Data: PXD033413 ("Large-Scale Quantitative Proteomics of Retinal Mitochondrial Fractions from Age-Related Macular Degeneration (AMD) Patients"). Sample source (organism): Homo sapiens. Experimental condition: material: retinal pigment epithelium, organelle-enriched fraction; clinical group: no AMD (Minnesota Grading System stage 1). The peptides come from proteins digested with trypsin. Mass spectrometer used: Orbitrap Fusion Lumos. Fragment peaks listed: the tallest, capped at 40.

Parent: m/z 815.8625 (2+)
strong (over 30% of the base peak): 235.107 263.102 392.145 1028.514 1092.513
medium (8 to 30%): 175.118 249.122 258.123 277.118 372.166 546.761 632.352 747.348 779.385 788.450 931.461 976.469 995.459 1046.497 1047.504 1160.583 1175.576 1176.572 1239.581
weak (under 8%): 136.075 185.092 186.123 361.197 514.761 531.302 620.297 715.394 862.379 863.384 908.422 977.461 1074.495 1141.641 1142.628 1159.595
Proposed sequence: DFEFPSEM(ox)TGIWR (0.99)
Formula: C74H103N17O23S
Monoisotopic mass: 1629.7133 Da
Precursor mass error: -1.8 ppm
Share of listed intensity explained: 78%
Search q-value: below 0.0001
Source protein: Chloride intracellular channel protein 6 (CLIC6, Q96NY7)
Location: 659-671
Organism: Homo sapiens
Order not fixed by the main ion series: D1-F2, G10-I11
Fragment matches: 175.118 is y1; 185.092 is PS internal; 235.107 is a2; 249.122 is FE-CO internal; 263.102 is b2; 277.118 is FE internal; 361.197 is y2; 392.145 is b3; 514.761 is y9-CH4SO 2+; 531.302 is y4; 546.761 is y9 2+; 620.297 is y10 2+; 632.352 is y5; 779.385 is y6; 908.422 is y7; 931.461 is y8-CH4SO; 995.459 is y8; 1028.514 is y9-CH4SO; 1074.495 is y9-H2O; 1092.513 is y9; 1175.576 is y10-CH4SO; 1176.572 is y10-CH4SO isotope; 1239.581 is y10
Likely interfering peptide: AWNVLALDGSNWQR/2 at m/z 815.41, with 258.123 is b2; 372.166 is b3; 747.348 is y6; 862.379 is y7; 1046.497 is y9